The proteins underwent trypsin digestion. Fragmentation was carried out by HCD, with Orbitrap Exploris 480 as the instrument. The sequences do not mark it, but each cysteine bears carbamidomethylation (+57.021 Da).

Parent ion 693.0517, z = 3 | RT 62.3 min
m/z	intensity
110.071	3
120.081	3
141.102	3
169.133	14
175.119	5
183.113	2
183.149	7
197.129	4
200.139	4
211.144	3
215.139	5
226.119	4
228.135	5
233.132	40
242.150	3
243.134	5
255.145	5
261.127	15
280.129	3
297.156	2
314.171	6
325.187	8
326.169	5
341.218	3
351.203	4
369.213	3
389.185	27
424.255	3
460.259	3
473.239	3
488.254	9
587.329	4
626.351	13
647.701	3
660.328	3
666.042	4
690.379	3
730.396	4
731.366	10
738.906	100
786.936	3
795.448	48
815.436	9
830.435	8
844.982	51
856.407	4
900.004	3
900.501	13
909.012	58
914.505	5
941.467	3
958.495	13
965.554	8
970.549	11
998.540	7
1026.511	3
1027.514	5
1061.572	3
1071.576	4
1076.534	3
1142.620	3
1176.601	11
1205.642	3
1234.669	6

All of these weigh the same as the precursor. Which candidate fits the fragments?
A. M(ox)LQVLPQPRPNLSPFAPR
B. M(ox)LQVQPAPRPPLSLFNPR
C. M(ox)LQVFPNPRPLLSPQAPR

A

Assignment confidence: near certain
Marked peaks: 120.081 (imm(F)) | 175.119 (y1) | 183.149 (int LP-CO) | 197.129 (b2-CH4SO) | 200.139 (int QV-CO) | 211.144 (int LP) | 226.119 (int PQ) | 228.135 (int QV) | 233.132 (a2) | 242.150 (int LQ) | 255.145 (y2-NH3) | 261.127 (b2) | 325.187 (b3-CH4SO) | 341.218 (int LQV) | 389.185 (b3) | 424.255 (b4-CH4SO) | 460.259 (a4) | 488.254 (b4) | 587.329 (y5) | 626.351 (y11²⁺) | 690.379 (y12²⁺) | 730.396 (y13-NH3²⁺) | 738.906 (y13²⁺) | 786.936 (y14-NH3²⁺) | 795.448 (y14²⁺) | 844.982 (y15²⁺) | 900.004 (y16-H2O²⁺) | 900.501 (y16-NH3²⁺) | 909.012 (y16²⁺) | 965.554 (y17²⁺) | 998.540 (y9) | 1234.669 (y11-NH3)